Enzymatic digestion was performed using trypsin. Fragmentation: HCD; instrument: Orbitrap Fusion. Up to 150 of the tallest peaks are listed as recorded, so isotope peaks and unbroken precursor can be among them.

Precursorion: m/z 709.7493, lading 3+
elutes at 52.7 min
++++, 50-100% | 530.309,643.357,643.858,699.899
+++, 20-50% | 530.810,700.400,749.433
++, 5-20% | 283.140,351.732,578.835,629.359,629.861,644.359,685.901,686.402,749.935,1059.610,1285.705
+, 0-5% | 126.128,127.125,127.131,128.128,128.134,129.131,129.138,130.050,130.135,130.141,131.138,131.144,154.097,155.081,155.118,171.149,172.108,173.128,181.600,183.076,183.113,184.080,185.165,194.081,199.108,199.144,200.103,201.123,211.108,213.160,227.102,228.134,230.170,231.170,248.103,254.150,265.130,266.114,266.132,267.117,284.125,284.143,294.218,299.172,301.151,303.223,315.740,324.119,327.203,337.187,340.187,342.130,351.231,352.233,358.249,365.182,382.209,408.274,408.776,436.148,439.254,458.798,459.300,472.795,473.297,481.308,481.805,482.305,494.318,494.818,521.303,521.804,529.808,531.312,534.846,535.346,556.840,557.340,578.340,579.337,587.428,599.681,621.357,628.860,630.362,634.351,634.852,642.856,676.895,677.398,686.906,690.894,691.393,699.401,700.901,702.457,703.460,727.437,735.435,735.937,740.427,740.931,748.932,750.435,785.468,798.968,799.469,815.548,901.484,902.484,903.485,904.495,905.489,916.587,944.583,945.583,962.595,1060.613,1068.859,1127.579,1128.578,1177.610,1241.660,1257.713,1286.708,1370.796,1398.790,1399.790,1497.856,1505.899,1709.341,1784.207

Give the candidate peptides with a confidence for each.
(tmt)-K(tmt)DIEDPEIVVQATVL
Conf.: almost certain

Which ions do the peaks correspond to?
y2 at 231.170, b1 at 587.428, b1++ at 294.218, b2 at 702.457, b2++ at 351.732, b3 at 815.548, b3++ at 408.274, b4 at 944.583, b4++ at 472.795, b5 at 1059.610, b5++ at 530.309, b6++ at 578.835, b7 at 1285.705, b7++ at 643.357, b8 at 1398.790, b8++ at 699.899, b9 at 1497.856, b9++ at 749.433, b10++ at 798.968, y2-H2O at 213.160, b5-H2O++ at 521.303, b7-H2O++ at 634.351, b8-H2O++ at 690.894, b9-H2O++ at 740.427, a4 at 916.587, a7 at 1257.713, a8 at 1370.796, internal-VV-CO at 171.149, internal-QA-CO at 172.108, internal-TV-CO at 173.128, internal-TV-H2O at 183.113, internal-PE-CO at 199.108, internal-VV at 199.144, internal-QA at 200.103, internal-TV at 201.123, internal-PE at 227.102, internal-VQ at 228.134, internal-QAT-H2O at 283.140, internal-VQA at 299.172, internal-QAT at 301.151, internal-EDP-H2O at 324.119, internal-VVQ at 327.203, internal-PEI at 340.187, internal-EDP at 342.130, internal-PEIV at 439.254, intact tag at 230.170, reporter ion at 126.128, reporter ion at 127.125, reporter ion at 127.131, reporter ion at 128.128, reporter ion at 128.134, reporter ion at 129.131, reporter ion at 129.138, reporter ion at 130.135, reporter ion at 130.141, reporter ion at 131.138, reporter ion at 131.144, internal-QAT-H2O isotope at 284.143, b2++ isotope at 352.233, b3++ isotope at 408.776, b4++ isotope at 473.297, b5-H2O++ isotope at 521.804, b5++ isotope at 530.810, b5++ 2nd isotope at 531.312, b6++ isotope at 579.337, b7-H2O++ isotope at 634.852, b7++ isotope at 643.858, b7++ 2nd isotope at 644.359, b8-H2O++ isotope at 691.393, b8++ isotope at 700.400, b8++ 2nd isotope at 700.901, b2 isotope at 703.460, b9-H2O++ isotope at 740.931, b9++ isotope at 749.935, b9++ 2nd isotope at 750.435, b10++ isotope at 799.469, b4 isotope at 945.583, b5 isotope at 1060.613, b7 isotope at 1286.708, b8 isotope at 1399.790